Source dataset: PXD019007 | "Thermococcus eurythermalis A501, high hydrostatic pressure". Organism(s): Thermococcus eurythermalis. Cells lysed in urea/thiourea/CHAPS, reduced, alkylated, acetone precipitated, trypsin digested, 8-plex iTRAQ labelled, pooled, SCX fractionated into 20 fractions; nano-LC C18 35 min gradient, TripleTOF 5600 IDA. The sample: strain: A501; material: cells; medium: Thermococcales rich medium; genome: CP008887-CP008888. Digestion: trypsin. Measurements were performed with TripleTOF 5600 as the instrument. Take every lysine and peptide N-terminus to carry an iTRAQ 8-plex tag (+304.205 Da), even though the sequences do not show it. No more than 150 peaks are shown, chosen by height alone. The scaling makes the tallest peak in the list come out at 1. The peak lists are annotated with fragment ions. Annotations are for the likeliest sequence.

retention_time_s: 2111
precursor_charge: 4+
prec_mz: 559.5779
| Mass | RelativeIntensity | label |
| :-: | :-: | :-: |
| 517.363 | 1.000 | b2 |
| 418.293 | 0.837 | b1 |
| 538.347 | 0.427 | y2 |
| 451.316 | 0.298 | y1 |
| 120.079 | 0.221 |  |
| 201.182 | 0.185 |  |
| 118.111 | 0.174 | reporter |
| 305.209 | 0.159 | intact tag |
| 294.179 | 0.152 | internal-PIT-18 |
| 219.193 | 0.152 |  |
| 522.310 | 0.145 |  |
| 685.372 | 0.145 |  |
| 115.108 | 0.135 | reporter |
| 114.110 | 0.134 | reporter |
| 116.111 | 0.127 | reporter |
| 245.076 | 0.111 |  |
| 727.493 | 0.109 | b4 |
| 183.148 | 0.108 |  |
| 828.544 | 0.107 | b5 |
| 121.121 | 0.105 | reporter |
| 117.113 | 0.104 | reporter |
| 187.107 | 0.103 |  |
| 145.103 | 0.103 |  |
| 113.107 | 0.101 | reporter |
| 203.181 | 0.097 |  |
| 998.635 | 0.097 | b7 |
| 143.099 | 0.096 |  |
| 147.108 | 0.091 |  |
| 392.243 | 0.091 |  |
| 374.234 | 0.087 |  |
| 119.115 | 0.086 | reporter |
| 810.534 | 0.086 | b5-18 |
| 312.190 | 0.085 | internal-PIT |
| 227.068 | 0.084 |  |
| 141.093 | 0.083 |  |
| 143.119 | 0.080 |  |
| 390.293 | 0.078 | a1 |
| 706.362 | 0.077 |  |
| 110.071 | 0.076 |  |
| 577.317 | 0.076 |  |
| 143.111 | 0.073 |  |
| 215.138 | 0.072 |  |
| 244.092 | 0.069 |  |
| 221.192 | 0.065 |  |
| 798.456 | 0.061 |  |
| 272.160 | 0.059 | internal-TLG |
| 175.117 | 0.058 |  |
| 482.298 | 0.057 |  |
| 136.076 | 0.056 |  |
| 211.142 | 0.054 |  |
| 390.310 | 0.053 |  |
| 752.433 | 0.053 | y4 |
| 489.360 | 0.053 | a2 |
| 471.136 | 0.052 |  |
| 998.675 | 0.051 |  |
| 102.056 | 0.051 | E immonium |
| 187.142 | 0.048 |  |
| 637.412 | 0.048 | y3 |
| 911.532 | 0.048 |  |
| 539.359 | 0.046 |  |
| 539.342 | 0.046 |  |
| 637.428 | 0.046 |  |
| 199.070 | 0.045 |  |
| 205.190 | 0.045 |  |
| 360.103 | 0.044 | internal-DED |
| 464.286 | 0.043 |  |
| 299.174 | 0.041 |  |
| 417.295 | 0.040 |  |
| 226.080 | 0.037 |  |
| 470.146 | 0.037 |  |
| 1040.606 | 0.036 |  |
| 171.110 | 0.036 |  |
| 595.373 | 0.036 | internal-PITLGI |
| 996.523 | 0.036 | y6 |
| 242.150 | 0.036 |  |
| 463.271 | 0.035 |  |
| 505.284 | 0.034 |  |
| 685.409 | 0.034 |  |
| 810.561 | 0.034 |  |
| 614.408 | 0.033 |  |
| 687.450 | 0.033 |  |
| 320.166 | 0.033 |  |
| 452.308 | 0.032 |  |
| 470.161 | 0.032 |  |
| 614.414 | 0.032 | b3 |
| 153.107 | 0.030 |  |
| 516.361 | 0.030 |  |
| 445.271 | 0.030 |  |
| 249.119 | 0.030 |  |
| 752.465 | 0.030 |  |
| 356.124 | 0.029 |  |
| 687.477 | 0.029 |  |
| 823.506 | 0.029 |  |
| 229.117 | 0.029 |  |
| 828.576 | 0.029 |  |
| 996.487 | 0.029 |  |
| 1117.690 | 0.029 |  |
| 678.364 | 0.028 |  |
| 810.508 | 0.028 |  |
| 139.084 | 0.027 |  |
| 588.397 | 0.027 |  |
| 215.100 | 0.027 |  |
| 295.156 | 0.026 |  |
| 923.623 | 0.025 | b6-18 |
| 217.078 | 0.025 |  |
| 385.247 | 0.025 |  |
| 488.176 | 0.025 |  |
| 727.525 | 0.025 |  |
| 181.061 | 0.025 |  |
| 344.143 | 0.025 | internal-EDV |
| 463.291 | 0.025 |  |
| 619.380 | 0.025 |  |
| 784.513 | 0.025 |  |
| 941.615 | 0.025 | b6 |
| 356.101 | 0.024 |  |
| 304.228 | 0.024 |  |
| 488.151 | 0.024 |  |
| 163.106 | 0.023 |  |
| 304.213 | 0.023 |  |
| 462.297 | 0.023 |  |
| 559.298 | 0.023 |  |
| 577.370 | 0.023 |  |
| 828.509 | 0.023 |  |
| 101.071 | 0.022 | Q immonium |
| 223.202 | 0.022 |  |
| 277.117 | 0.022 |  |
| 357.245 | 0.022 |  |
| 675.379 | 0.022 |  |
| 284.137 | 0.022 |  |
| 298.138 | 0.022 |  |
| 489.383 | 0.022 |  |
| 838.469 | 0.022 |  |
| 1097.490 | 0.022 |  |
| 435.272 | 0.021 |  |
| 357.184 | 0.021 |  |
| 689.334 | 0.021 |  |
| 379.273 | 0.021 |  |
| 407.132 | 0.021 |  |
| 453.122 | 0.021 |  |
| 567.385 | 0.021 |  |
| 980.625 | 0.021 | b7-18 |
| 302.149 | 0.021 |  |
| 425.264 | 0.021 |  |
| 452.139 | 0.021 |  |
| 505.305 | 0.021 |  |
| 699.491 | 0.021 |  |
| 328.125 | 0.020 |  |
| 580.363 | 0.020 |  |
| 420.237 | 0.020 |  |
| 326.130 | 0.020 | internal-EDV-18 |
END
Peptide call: IVPITLGIQDEDVSK, 99%
Chemical formula: C86[13C]14H171N23[15N]2O31
Calculated monoisotopic mass: 2234.2983 Da
Precursor mass error: -7.1 ppm
Backbone bonds with an ion: 12 of 14
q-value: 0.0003
Taxon: Thermococcus eurythermalis
Observed mass: 2234.282 Da
Order not shown by the fragments: I8-Q9, D10-E11